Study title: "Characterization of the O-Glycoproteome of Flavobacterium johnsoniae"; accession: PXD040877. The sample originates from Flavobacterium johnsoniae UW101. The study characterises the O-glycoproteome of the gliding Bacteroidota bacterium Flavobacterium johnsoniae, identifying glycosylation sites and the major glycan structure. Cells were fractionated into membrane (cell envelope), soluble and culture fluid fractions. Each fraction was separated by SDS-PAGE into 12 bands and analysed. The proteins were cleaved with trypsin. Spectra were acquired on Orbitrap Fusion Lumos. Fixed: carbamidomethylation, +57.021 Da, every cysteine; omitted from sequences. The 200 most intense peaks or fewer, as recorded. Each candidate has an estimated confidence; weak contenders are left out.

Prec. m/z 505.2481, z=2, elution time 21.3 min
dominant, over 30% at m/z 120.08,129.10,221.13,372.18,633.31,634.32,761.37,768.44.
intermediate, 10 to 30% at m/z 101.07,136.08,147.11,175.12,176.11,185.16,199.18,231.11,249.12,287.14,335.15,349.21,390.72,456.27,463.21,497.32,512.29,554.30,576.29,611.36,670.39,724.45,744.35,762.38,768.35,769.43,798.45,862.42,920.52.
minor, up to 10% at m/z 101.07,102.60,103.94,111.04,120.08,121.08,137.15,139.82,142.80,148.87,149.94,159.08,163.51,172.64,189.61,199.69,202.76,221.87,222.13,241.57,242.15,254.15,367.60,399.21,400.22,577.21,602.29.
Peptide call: FTQGIQCR - high
Modifications: only the fixed ones | Error: +0.5 ppm | Explained intensity: 47% | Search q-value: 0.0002 | Protein: T9SS C-terminal target domain-containing protein (Fjoh_3194, A5FF07) | Species: Flavobacterium johnsoniae | Precursor neutral mass: 1008.482 Da
Marked peaks: y(1) (175.12); y(2) (335.15); y(3) (463.21); y(4) (576.29); y(5) (633.31); y(6) (761.37); y(7) (862.42); b(2) (249.12); y(6)-NH3 (744.35); b(2)-H2O (231.11); a(2) (221.13); internal IQ (242.15); Imm-Q (101.07); Imm-F (120.08); Imm-F isotope (121.08); a(2) isotope (222.13); y(5) isotope (634.32); y(6) isotope (762.38)
Likely also present: TGQLVLSHR/2 at m/z 505.79, with b(2) (159.08); b(3) (287.14); y(3) (399.21); b(4) (400.22); y(4) (512.29); y(5) (611.36); y(6) (724.45)